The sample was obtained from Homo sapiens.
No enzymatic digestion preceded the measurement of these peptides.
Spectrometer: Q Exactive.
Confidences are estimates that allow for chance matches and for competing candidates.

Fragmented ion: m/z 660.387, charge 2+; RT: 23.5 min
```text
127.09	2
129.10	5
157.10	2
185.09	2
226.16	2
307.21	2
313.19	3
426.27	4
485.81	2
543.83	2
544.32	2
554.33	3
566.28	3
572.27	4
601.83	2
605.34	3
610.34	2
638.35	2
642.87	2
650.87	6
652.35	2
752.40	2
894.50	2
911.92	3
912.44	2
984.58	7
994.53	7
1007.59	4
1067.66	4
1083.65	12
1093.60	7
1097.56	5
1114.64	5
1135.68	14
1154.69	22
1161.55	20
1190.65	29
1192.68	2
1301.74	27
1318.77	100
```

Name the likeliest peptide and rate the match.
SPKLQSSKKVAF
Estimated confidence: secure
Other possibilities: none

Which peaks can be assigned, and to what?
157.10 -> a2+ | 185.09 -> b2+ | 313.19 -> b3+ | 426.27 -> b4+ | 554.33 -> b5+ | 894.50 -> y8+ | 984.58 -> b9+ | 1007.59 -> y9+ | 1083.65 -> b10+ | 1135.68 -> y10+ | 1154.69 -> b11+

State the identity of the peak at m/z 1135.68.
The peak at m/z 1135.68 comes from y10+, that is, the last 10 residues (KLQSSKKVAF), charge 1+.

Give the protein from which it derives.
28S rRNA (cytosine(4447)-C(5))-methyltransferase (NOP2, P46087), residues 702 to 713.

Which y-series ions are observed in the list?
y8, y9 and y10.

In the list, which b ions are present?
b2, b3, b4, b5, b9, b10 and b11.